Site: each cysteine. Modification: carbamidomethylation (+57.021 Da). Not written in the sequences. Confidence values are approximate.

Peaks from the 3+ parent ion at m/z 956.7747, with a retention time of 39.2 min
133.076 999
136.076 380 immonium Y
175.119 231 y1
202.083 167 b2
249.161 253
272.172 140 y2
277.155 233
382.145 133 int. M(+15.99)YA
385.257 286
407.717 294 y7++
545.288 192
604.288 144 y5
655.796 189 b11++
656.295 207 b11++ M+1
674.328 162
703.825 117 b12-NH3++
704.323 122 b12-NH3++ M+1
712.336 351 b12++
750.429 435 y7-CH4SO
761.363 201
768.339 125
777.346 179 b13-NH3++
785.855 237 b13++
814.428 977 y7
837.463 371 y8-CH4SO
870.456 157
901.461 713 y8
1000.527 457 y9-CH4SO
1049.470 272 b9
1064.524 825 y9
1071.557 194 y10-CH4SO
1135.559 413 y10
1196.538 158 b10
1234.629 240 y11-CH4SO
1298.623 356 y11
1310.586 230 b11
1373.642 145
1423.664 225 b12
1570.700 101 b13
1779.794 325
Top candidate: NSDQAFRTEFNLM(+15.99)YAYSPLNAM(+15.99)PR
Certainty: confident
Modifications: oxidation on M13 and oxidation on M22 | Chemical formula: C125H186N34O40S2 | Intensity explained: 74% | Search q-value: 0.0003 | Measured neutral mass: 2867.302 Da

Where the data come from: Sample source (organism): Homo sapiens. Experimental condition: strain: HEK293T; material: cells, anti-FLAG immunoprecipitate (SETD5 gel band); genotype: Flag-SETD5 and OGT overexpression; treatment: Thiamet-G (OGA inhibitor); extract: anti-FLAG immunoprecipitation, in-gel tryptic digest. Proteins were digested with trypsin. MS instrument: Orbitrap Fusion Lumos | fragmentation: HCD.